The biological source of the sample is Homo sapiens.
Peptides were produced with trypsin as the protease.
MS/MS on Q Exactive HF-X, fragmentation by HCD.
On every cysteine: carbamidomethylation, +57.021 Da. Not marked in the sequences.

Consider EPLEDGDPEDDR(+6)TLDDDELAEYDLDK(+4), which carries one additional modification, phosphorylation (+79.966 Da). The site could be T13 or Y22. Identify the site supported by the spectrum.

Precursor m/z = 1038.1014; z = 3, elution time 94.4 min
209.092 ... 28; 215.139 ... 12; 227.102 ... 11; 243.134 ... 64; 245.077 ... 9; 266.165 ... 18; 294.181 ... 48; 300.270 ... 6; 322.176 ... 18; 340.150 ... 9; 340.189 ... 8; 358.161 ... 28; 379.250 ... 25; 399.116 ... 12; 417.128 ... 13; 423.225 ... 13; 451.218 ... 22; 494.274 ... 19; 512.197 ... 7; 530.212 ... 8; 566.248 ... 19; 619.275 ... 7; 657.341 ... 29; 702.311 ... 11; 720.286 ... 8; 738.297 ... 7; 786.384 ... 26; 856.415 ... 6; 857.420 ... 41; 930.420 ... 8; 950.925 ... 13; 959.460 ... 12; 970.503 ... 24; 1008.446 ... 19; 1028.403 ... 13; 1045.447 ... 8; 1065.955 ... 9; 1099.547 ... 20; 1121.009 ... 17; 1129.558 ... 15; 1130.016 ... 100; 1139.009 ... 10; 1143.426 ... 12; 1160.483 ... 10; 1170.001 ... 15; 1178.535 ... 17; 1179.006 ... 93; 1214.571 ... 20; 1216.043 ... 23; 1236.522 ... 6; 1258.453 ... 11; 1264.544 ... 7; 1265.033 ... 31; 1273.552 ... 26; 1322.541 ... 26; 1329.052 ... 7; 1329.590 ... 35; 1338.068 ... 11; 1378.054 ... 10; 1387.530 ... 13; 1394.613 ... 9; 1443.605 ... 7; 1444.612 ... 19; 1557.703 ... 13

T13 accounts for y5 at 657.341, y7 at 857.420 and y11 at 1329.590, which Y22 cannot do. Site: T13. Peptide: EPLEDGDPEDDR(+6)T(ph)LDDDELAEYDLDK(+4).

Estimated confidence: firm, 99%
Marked peaks: 209.092 [b2-H2O]; 215.139 [internal-LE-CO]; 227.102 [b2]; 243.134 [internal-LE]; 245.077 [internal-ED]; 266.165 [y2]; 322.176 [b3-H2O]; 340.150 [internal-LED-H2O]; 340.189 [b3]; 358.161 [internal-LED]; 379.250 [y3]; 417.128 [internal-EDGD]; 451.218 [b4-H2O]; 494.274 [y4]; 566.248 [b5-H2O]; 619.275 [internal-PEDDR(+6)]; 657.341 [y5]; 738.297 [b7-H2O]; 786.384 [y6]; 857.420 [y7]; 950.925 [y15²⁺]; 959.460 [y16-H3PO4²⁺]; 970.503 [y8]; 1008.446 [y16²⁺]; 1065.955 [y17²⁺]; 1099.547 [y9]; 1130.016 [y19-H3PO4²⁺]; 1170.001 [y19-H2O²⁺]; 1179.006 [y19²⁺]; 1214.571 [y10]; 1216.043 [y21-H3PO4²⁺]; 1236.522 [y20²⁺]; 1265.033 [y21²⁺]; 1273.552 [y22-H3PO4²⁺]; 1322.541 [y22²⁺]; 1329.590 [y11]; 1338.068 [y23-H3PO4²⁺]; 1378.054 [y23-H2O²⁺]; 1394.613 [y24-H3PO4²⁺]; 1443.605 [y24²⁺]; 1444.612 [y12]; 1557.703 [y13]